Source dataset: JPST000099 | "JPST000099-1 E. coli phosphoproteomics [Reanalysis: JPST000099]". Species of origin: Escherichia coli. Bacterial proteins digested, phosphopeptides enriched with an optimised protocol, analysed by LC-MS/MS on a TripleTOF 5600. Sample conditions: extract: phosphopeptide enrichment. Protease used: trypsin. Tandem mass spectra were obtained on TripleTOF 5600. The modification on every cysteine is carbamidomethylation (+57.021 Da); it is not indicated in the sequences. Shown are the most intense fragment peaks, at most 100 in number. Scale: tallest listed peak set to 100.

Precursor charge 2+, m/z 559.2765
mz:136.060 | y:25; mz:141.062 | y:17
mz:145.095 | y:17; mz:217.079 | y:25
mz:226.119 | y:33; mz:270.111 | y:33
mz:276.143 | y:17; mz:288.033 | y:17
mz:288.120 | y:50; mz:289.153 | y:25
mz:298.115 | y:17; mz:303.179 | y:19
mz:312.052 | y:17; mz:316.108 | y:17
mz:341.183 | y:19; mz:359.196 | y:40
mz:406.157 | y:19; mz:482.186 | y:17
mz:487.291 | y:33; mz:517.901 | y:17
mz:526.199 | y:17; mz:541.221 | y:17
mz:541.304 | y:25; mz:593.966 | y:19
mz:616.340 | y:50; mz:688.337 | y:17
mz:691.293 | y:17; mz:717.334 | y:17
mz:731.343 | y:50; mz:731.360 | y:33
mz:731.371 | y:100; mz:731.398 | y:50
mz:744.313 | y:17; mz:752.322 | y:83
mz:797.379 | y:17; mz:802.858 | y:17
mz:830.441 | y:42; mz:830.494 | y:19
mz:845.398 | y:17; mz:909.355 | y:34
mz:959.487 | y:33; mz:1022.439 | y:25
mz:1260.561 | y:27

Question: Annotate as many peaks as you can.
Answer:
ion	m/z
y6	731.371
b3	288.120
y5	616.340
y7	830.441
b3-H2O	270.111
y8	959.487
y2	303.179
b8-H2O	797.379

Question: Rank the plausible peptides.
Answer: ASEVDEALQR - almost certain

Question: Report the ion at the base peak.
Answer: What appears at m/z 731.371 is y6, namely the last 6 residues (DEALQR), charge 1+.

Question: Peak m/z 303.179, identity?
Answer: m/z 303.179 represents y2, namely the last 2 residues (QR), charge 1+.